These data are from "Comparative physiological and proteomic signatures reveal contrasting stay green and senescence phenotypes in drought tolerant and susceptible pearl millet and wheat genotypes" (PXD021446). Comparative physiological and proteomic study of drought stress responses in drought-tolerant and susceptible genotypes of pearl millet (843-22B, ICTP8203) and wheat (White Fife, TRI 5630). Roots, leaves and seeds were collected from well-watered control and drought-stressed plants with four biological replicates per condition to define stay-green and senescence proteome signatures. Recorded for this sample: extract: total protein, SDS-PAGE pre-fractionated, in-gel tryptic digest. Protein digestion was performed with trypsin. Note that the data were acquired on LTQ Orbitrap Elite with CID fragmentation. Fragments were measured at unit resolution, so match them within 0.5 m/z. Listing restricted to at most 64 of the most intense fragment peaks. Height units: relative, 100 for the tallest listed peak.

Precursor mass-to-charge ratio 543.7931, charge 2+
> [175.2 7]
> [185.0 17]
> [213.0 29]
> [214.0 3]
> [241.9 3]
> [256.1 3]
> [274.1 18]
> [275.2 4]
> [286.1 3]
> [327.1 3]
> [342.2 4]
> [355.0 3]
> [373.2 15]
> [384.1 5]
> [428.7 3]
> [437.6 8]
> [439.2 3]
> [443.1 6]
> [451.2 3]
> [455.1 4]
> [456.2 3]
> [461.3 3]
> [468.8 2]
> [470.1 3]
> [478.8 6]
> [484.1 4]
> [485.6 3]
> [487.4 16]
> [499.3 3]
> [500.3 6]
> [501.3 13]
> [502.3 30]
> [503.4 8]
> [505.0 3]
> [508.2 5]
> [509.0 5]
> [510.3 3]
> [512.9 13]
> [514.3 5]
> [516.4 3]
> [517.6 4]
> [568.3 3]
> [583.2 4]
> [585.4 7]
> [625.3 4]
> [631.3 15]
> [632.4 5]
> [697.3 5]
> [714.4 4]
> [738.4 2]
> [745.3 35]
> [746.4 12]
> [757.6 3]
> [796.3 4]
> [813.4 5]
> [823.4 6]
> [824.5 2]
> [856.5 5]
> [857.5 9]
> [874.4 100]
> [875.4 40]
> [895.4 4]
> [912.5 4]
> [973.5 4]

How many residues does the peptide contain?
9 amino acid residues.

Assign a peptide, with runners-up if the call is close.
LVENEEVVR [very high]

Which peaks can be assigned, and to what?
- 175.2: y1
- 185.0: a2
- 213.0: b2
- 256.1: y2-H2O
- 274.1: y2
- 342.2: b3
- 373.2: y3
- 437.6: y7(2+)
- 439.2: b4-NH3
- 456.2: b4
- 487.4: y8(2+)
- 502.3: y4
- 503.4: y4 iso1
- 568.3: b5-NH3
- 585.4: b5
- 631.3: y5
- 632.4: y5 iso1
- 697.3: b6-NH3
- 714.4: b6
- 745.3: y6
- 746.4: y6 iso1
- 796.3: b7-NH3
- 813.4: b7
- 856.5: y7-H2O
- 857.5: y7-NH3
- 874.4: y7
- 875.4: y7 iso1
- 895.4: b8-NH3
- 912.5: b8
- 973.5: y8

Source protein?
Annexin (LOC123053937, A0A3B5Y1F8, Triticum aestivum), residues 188 to 196.